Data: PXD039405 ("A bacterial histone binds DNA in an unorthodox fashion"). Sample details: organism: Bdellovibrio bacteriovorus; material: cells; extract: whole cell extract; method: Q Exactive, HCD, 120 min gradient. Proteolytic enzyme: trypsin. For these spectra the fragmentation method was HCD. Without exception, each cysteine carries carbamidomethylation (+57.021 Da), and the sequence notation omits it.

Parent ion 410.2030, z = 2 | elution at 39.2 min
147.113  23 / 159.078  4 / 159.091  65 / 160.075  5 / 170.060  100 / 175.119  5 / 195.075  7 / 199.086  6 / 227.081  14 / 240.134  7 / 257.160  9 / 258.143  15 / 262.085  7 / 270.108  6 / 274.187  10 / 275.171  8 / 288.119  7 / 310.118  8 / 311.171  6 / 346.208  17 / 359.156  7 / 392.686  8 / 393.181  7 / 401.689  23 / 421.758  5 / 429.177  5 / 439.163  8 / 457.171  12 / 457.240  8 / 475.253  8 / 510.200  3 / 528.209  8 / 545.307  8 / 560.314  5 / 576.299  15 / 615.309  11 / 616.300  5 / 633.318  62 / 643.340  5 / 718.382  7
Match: WGTEAQK
Probability: 99%
Molecular formula: C36H54N10O12 | Monoisotopic mass: 818.3923 Da | Mass error: -1.0 ppm | Matched intensity: 52% | Backbone bonds with an ion: 6 of 6 | Precursor neutral mass: 818.391 Da | Stretches of unproven order: none
Matched peaks:
147.113  23 <y1> / 159.078  4 <int(GT)> / 159.091  65 <W immonium> / 160.075  5 <?> / 170.060  100 <?> / 175.119  5 <?> / 195.075  7 <?> / 199.086  6 <?> / 227.081  14 <?> / 240.134  7 <?> / 257.160  9 <y2-H2O> / 258.143  15 <y2-NH3> / 262.085  7 <?> / 270.108  6 <int(GTE-H2O)> / 274.187  10 <?> / 275.171  8 <y2> / 288.119  7 <int(GTE)> / 310.118  8 <?> / 311.171  6 <?> / 346.208  17 <y3> / 359.156  7 <int(GTEA)> / 392.686  8 <?> / 393.181  7 <?> / 401.689  23 <p-NH3^2+> / 421.758  5 <?> / 429.177  5 <?> / 439.163  8 <?> / 457.171  12 <?> / 457.240  8 <y4-H2O> / 475.253  8 <y4> / 510.200  3 <?> / 528.209  8 <?> / 545.307  8 <?> / 560.314  5 <?> / 576.299  15 <y5> / 615.309  11 <y6-H2O> / 616.300  5 <?> / 633.318  62 <y6> / 643.340  5 <?> / 718.382  7 <?>